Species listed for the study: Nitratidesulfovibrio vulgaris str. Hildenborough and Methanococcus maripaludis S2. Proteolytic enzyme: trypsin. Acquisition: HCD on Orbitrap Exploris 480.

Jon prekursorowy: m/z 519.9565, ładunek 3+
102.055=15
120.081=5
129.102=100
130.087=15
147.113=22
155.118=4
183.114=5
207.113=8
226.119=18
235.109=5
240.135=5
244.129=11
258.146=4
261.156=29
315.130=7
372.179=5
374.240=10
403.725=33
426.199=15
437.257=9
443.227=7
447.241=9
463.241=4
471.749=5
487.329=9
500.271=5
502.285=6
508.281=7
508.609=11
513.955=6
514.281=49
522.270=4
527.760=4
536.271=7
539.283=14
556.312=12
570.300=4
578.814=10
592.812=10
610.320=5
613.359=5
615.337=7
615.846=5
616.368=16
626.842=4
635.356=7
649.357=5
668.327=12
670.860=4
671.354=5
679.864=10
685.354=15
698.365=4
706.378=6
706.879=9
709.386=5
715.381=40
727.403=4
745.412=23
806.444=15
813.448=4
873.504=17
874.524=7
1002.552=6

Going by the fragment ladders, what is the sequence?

Precursor m/z 519.9565 at 3+ works out to 1556.848 Da neutral mass.

Here is the y series, read from the C-terminus and starting from water plus a proton (19.018):
y1 147.113: +128.095 = K
y2 261.156: +114.043 = N
y3 374.240: +113.084 = L/I
y4 487.329: +113.089 = L/I
y5 616.368: +129.039 = E
y6 745.412: +129.044 = E
y7 873.504: +128.092 = K
y8 1002.552: +129.048 = E
Intact peptide (MH+) less the final y ion: 555.30 = a stretch that the mass alone does not identify

Start at 1.007 (a proton) and follow the b series from the N-terminus:
b ion 443.227: +442.220 = a stretch that the mass alone does not identify
b ion 556.312: +113.085 = L/I
b ion 685.354: +129.042 = E
b ion 813.448: +128.094 = K

The steps fix (442.220 Da)LEKEELLNK, where a mass stands for residues that they leave open. Read L as L or I.

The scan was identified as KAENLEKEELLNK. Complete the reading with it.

The gap of 442.220 is KAEN, calculated 442.218.
Total: 1556.841 Da calculated, 1556.848 Da from the precursor.

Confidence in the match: firm
Fragment ions: imm E (102.055); y(1)-H2O (129.102); y(1)-NH3 (130.087); y(1) (147.113); b(2)-NH3 (183.114); internal EK-H2O (240.135); y(2)-NH3 (244.129); internal EK (258.146); y(2) (261.156); internal AEN (315.130); internal EEL (372.179); y(3) (374.240); b(4)-NH3 (426.199); y(7)++ (437.257); b(4) (443.227); b(8)-NH3++ (463.241); b(8)++ (471.749); y(4) (487.329); internal LEKE (500.271); precursor-H2O+++ (513.955); precursor-NH3+++ (514.281); b(9)-NH3++ (527.760); b(9)++ (536.271); b(5)-NH3 (539.283); b(5) (556.312); b(10)++ (592.812); y(10)++ (615.337); y(5) (616.368); b(11)++ (649.357); b(6)-NH3 (668.327); y(11)-H2O++ (670.860); y(11)-NH3++ (671.354); y(11)++ (679.864); b(6) (685.354); b(12)++ (706.378); b(12)++ isotope (706.879); y(12)++ (715.381); y(6)-H2O (727.403); y(6) (745.412); b(7) (813.448); y(7) (873.504); y(8) (1002.552)